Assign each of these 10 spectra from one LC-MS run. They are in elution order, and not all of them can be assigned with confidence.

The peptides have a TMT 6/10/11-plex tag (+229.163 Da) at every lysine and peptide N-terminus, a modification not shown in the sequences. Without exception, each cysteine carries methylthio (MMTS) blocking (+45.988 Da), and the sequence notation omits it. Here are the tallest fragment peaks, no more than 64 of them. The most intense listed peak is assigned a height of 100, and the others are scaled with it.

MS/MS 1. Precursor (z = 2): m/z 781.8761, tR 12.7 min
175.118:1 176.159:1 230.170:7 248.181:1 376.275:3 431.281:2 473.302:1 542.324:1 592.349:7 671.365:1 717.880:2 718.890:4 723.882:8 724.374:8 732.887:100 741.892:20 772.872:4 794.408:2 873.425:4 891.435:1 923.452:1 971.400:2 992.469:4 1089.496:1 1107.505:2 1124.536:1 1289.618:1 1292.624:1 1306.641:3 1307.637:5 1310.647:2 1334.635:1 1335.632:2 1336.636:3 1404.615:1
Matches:
  SRS(ph)ESDSEK | probable
Modifications: phosphorylation on S3
Precursor mass error: -0.9 ppm
Cleavages seen: 5 of 8
Protein match: E3 ubiquitin-protein ligase MSL2 (Msl2, Q69ZF8)
Matched peaks: 230.170 = tag ion, 376.275 = y1, 473.302 = b2, 542.324 = b3-98, 592.349 = y3, 671.365 = b4-98, 732.887 = prec-98^2+, 772.872 = prec-18^2+, 794.408 = y5, 873.425 = b6-98, 923.452 = y6, 971.400 = b6, 992.469 = y7-98, 1089.496 = b8-98

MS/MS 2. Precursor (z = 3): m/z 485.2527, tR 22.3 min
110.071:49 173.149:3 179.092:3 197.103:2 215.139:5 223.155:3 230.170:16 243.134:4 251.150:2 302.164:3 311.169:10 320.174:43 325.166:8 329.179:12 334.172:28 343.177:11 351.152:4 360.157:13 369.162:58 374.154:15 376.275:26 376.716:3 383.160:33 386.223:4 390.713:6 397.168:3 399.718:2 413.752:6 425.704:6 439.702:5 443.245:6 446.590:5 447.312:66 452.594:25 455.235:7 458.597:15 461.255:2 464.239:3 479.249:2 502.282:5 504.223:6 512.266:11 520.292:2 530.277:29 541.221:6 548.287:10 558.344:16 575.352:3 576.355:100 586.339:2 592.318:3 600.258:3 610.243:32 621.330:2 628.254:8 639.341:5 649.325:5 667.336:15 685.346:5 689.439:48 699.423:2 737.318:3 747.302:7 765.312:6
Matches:
  S(ph)SGSHLEAK | possible
  SS(ph)GSHLEAK | unlikely
These differ only in where the modification sits.
Protein match: Voltage-gated monoatomic cation channel TMEM109 (Tmem109, Q3UBX0)
Matched peaks, taking the likeliest candidate: 110.071 = immonium H, 215.139 = LE-28 internal, 223.155 = HL-28 internal, 230.170 = tag ion, 243.134 = LE internal, 251.150 = HL internal, 334.172 = b5-98^2+, 374.154 = b5-18^2+, 376.275 = y1, 383.160 = b5^2+, 386.223 = b2-98, 390.713 = b6-98^2+, 397.168 = b1, 413.752 = y5^2+, 439.702 = b6^2+, 443.245 = b3-98, 447.312 = y2, 452.594 = prec-98^3+, 455.235 = b7-98^2+, 479.249 = prec-18^3+, 504.223 = b7^2+, 520.292 = y8-18^2+, 530.277 = b4-98, 541.221 = b3, 558.344 = y3-18, 576.355 = y3, 600.258 = a4, 610.243 = b4-18, 628.254 = b4, 667.336 = b5-98, 689.439 = y4, 737.318 = a5, 747.302 = b5-18, 765.312 = b5

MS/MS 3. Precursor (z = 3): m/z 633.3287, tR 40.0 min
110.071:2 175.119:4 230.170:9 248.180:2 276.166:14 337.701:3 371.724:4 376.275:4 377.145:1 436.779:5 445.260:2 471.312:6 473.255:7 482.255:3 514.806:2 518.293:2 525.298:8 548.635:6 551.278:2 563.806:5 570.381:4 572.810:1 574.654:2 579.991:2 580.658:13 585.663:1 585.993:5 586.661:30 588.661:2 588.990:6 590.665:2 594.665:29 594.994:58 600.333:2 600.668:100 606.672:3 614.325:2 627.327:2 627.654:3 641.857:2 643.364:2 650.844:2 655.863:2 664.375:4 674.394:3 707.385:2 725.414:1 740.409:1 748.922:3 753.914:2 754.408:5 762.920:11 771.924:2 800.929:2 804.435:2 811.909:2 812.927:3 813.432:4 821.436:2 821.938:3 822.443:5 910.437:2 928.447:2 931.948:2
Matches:
  NELRLSS(ph)DRLETR | likely
  NELRLS(ph)SDRLETR | unlikely
These differ only in where the modification sits.
Protein match: Unconventional myosin-XVIIIa (Myo18a, Q9JMH9)
Matched peaks, taking the likeliest candidate: 175.119 = y1, 230.170 = tag ion, 276.166 = y2, 337.701 = y5^2+, 371.724 = b4^2+, 445.260 = a2, 473.255 = b2, 518.293 = y4, 563.806 = b8-98^2+, 600.668 = prec-98^3+, 627.327 = prec-18^3+, 627.654 = prec-17^3+, 641.857 = b9-98^2+, 664.375 = y11-98^2+, 674.394 = y5, 725.414 = b4-17, 762.920 = b11-98^2+, 811.909 = b11^2+

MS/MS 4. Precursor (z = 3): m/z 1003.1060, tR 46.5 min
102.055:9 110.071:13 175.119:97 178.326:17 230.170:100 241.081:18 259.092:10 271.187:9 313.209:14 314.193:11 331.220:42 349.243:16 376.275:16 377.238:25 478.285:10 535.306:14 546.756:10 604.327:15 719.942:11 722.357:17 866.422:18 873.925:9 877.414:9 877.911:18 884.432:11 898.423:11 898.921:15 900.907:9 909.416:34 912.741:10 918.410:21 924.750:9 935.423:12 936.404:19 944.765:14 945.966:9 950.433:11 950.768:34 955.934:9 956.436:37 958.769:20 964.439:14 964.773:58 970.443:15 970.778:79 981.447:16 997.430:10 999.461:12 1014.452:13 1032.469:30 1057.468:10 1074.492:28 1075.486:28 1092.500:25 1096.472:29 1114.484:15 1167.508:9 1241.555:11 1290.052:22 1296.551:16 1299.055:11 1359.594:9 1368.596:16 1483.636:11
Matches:
  FTGS(ph)FDDDAEIHRDPYGEEADRR | confident
Modifications: phosphorylation on S4
Precursor mass error: -0.7 ppm
Cleavages seen: 6 of 22
Protein match: Protein transport protein Sec16A (Sec16a, E9QAT4)
Matched peaks: 102.055 = immonium E, 110.071 = immonium H, 175.119 = y1, 230.170 = tag ion, 241.081 = EE-18 internal, 259.092 = EE internal, 313.209 = y2-18, 314.193 = y2-17, 331.220 = y2, 349.243 = a1, 377.238 = b1, 478.285 = b2, 535.306 = b3, 546.756 = y9^2+, 604.327 = b4-98, 866.422 = b6-98, 898.423 = y15-18^2+, 898.921 = y15-17^2+, 909.416 = b14-98^2+, 955.934 = y16-18^2+, 956.436 = y16-17^2+, 970.443 = prec-98^3+, 981.447 = b7-98, 997.430 = prec-17^3+, 1074.492 = y9-18, 1075.486 = y9-17, 1092.500 = y9, 1096.472 = b8-98, 1167.508 = b9-98, 1290.052 = b21-98^2+, 1296.551 = b10-98

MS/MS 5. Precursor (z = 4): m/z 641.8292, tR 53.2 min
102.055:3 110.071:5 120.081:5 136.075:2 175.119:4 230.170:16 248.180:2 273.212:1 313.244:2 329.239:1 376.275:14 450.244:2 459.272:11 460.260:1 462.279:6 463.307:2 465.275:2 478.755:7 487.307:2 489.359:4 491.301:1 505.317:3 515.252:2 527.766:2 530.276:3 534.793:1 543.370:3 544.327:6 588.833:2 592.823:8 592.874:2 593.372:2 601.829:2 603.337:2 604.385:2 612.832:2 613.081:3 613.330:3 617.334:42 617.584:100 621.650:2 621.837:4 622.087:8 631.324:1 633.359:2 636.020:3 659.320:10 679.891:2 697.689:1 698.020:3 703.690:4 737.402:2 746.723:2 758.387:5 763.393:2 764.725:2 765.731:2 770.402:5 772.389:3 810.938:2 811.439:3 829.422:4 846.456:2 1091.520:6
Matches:
  NGEEVAFDNRIS(ph)YRIDK | probable
Modifications: phosphorylation on S12
Precursor mass error: +1.5 ppm
Cleavages seen: 9 of 16
Protein match: Titin (Ttn, A2ASS6)
Matched peaks: 102.055 = immonium E, 120.081 = immonium F, 136.075 = immonium Y, 230.170 = tag ion, 376.275 = y1, 462.279 = y5^2+, 491.301 = y2, 530.276 = b3, 604.385 = y3, 617.334 = prec-98^4+, 617.584 = prec-98^4+ iso1, 631.324 = a4, 659.320 = b4, 758.387 = b5, 772.389 = b12-98^2+, 829.422 = b6, 1091.520 = b8

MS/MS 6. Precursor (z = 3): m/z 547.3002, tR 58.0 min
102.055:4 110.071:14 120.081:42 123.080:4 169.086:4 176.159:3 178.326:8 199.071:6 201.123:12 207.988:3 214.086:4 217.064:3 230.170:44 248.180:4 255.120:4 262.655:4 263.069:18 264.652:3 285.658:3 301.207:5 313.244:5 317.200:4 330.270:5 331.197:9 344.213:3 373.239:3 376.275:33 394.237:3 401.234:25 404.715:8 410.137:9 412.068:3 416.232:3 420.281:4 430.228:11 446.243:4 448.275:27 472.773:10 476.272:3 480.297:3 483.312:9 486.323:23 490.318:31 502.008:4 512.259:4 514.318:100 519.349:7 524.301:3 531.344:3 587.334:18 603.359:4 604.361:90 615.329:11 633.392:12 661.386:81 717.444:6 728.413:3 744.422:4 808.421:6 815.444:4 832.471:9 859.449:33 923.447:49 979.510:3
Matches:
  GNLFM(ox)DINNK | confident
Modifications: oxidation on M5
Precursor mass error: -1.1 ppm
Cleavages seen: 8 of 9
Protein match: Kininogen-1 (Kng1, O08677)
Matched peaks: 120.081 = immonium F, 230.170 = tag ion, 263.069 = M(ox)D internal, 373.239 = a2, 376.275 = y1, 401.234 = b2, 410.137 = FM(ox)D internal, 486.323 = a3, 490.318 = y2, 514.318 = b3, 587.334 = y3-17, 604.361 = y3, 633.392 = a4, 661.386 = b4, 717.444 = y4, 744.422 = b5-64, 808.421 = b5, 815.444 = y5-17, 832.471 = y5, 859.449 = b6-64, 923.447 = b6, 979.510 = y6

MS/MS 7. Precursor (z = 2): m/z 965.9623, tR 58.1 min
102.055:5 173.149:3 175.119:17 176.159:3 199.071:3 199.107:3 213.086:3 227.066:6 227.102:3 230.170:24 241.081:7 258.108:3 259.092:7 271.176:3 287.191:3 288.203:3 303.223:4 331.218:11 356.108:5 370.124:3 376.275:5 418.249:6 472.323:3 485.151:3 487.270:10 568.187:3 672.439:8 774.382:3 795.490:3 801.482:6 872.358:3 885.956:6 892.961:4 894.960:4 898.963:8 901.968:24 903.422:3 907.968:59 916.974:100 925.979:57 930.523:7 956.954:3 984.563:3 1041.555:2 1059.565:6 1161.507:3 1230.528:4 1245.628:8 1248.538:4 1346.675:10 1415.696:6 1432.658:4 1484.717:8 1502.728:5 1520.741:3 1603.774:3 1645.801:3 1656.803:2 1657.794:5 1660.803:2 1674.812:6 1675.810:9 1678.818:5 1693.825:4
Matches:
  TSS(ph)TGEEEESLAILR | confident
Modifications: phosphorylation on S3
Precursor mass error: -1.8 ppm
Cleavages seen: 11 of 14
Protein match: Guanine nucleotide exchange factor DBS (Mcf2l, Q64096)
Matched peaks: 102.055 = immonium E, 175.119 = y1, 230.170 = tag ion, 241.081 = EE-18 internal, 259.092 = EE internal, 271.176 = y2-17, 288.203 = y2, 303.223 = a1, 331.218 = b1, 418.249 = b2, 472.323 = y4, 487.270 = b3-98, 672.439 = y6, 774.382 = b6-98, 801.482 = y7, 872.358 = b6, 903.422 = b7-98, 916.974 = prec-98^2+, 930.523 = y8, 956.954 = prec-18^2+, 1041.555 = y9-18, 1059.565 = y9, 1161.507 = b9-98, 1245.628 = y11, 1248.538 = b10-98, 1346.675 = y12, 1415.696 = y13-98, 1432.658 = b12-98, 1502.728 = y14-98

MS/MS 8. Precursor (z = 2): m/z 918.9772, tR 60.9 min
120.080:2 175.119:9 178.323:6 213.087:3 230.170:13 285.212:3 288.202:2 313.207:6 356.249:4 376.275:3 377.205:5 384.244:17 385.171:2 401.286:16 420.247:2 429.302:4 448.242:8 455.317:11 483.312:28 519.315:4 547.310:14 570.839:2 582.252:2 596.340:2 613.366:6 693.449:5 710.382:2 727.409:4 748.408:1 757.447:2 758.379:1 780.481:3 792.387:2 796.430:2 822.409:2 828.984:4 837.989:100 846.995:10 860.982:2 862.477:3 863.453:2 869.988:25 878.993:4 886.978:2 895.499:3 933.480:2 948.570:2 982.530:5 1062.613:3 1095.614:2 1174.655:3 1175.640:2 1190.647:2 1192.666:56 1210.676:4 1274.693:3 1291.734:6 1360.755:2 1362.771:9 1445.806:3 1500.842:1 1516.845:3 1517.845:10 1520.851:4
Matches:
  M(ox)AVPISVS(ph)NPDLLR | probable
Modifications: oxidation on M1 and phosphorylation on S8
Precursor mass error: -1.1 ppm
Cleavages seen: 9 of 13
Protein match: Acetyl-CoA carboxylase 2 (Acacb, E9Q4Z2)
Matched peaks: 175.119 = y1, 230.170 = tag ion, 288.202 = y2, 377.205 = b1, 384.244 = b2-64, 401.286 = y3, 420.247 = a2, 448.242 = b2, 483.312 = b3-64, 519.315 = a3, 547.310 = b3, 596.340 = y5-17, 613.366 = y5, 693.449 = b5-64, 710.382 = y6-17, 727.409 = y6, 757.447 = b5, 780.481 = b6-64, 796.430 = y7-98, 869.988 = prec-98^2+, 886.978 = prec-64^2+, 895.499 = y8-98, 982.530 = y9-98, 1095.614 = y10-98, 1192.666 = y11-98, 1291.734 = y12-98, 1362.771 = y13-98

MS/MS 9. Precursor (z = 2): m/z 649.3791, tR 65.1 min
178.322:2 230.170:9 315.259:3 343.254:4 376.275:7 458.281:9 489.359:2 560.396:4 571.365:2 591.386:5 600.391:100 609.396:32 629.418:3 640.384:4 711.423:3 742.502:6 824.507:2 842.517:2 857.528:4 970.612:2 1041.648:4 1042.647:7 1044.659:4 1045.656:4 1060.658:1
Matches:
  LDIS(ph)AIK | possible
  IDLS(ph)AIK | possible
I/L variants: identical fragment masses.
Matched peaks, taking the likeliest candidate: 230.170 = tag ion, 315.259 = a1, 343.254 = b1, 376.275 = y1, 458.281 = b2, 489.359 = y2, 560.396 = y3, 571.365 = b3, 600.391 = prec-98^2+, 629.418 = y4-98, 711.423 = b5-98, 742.502 = y5-98, 824.507 = b6-98, 857.528 = y6-98

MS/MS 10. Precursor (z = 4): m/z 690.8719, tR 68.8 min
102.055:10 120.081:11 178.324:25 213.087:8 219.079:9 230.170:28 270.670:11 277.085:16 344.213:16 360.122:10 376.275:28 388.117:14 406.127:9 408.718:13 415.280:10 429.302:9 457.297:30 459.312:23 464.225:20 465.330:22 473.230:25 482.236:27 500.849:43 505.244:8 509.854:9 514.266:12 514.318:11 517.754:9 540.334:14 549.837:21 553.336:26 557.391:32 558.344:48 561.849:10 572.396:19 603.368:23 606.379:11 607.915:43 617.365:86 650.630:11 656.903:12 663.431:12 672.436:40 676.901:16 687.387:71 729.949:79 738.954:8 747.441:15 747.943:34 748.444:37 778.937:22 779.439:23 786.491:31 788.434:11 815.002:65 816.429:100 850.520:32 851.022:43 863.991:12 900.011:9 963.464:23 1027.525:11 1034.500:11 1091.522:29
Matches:
  NLTEEM(ox)AGLDETIAKLT(ph)K | confident
Modifications: oxidation on M6 and phosphorylation on T17
Precursor mass error: -1.9 ppm
Cleavages seen: 14 of 17
Matched peaks: 102.055 = immonium E, 219.079 = M(ox)A internal, 230.170 = tag ion, 277.085 = EM(ox) internal, 344.213 = b1, 376.275 = y1, 388.117 = EEM(ox)-18 internal, 406.127 = EEM(ox) internal, 429.302 = a2, 457.297 = b2, 459.312 = y2-98, 465.330 = y4-98^2+, 500.849 = y5-98^2+, 514.318 = y4^2+, 540.334 = b3-18, 549.837 = y5^2+, 557.391 = y6-98^2+, 558.344 = b3, 572.396 = y3-98, 606.379 = y6^2+, 607.915 = y7-98^2+, 656.903 = y7^2+, 672.436 = y8-98^2+, 687.387 = b4, 729.949 = y9-98^2+, 778.937 = y9^2+, 779.439 = y9^2+ iso1, 786.491 = y10-98^2+, 788.434 = a5, 815.002 = y11-98^2+, 816.429 = b5, 850.520 = y12-98^2+, 851.022 = y12-98^2+ iso1, 863.991 = y11^2+, 963.464 = b6, 1027.525 = b8-64, 1034.500 = b7, 1091.522 = b8

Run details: This sample is of Mus musculus origin. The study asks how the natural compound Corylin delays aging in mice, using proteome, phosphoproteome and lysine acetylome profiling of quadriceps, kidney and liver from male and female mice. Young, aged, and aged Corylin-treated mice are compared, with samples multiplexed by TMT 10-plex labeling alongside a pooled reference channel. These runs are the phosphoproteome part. Conditions of this sample: strain: C57BL/6J; material: quadriceps muscle; extract: TiO2 phosphopeptide enrichment (acetyl-lysine flow-through); sex: female; mixed groups: young, aged, aged + Corylin, pooled reference. Proteins were subjected to digestion with trypsin. Analysis was carried out on Orbitrap Fusion Lumos.